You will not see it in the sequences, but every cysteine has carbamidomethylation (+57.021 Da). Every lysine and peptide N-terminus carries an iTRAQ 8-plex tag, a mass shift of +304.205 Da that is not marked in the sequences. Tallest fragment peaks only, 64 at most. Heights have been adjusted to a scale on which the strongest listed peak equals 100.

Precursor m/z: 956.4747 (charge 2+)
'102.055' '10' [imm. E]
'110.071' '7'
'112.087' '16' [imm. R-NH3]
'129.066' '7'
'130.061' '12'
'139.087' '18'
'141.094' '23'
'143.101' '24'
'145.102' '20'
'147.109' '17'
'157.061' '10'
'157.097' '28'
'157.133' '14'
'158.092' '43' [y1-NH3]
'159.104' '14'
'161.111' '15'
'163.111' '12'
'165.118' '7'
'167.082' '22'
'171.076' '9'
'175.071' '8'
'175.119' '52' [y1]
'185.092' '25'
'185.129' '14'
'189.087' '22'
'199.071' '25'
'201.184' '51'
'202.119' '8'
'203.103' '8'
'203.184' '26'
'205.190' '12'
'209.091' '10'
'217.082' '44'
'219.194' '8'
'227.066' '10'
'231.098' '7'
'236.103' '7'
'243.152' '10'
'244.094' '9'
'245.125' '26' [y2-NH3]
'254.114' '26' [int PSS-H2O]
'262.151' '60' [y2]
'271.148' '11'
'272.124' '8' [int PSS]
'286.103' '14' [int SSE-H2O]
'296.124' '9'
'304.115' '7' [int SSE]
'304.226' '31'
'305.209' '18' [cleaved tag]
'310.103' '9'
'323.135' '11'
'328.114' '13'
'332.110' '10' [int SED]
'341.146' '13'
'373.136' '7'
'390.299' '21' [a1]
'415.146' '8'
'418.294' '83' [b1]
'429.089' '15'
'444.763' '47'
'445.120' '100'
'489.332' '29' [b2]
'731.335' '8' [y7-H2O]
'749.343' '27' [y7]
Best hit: LALSEDTEPSSSESR 90%
Mods: only the fixed ones
Calculated monoisotopic mass: 1910.9376 Da
Source protein: Family with sequence similarity 171, member A2 (Fam171a2, D3ZT47)
Protein positions: 720-734

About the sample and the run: The sample material stems from Rattus rattus. Sample conditions: material: INS-1E insulinoma cells; strain: INS-1E. The protease here was trypsin. The peptide ions were fragmented by HCD; the mass spectrometer was LTQ Orbitrap Velos.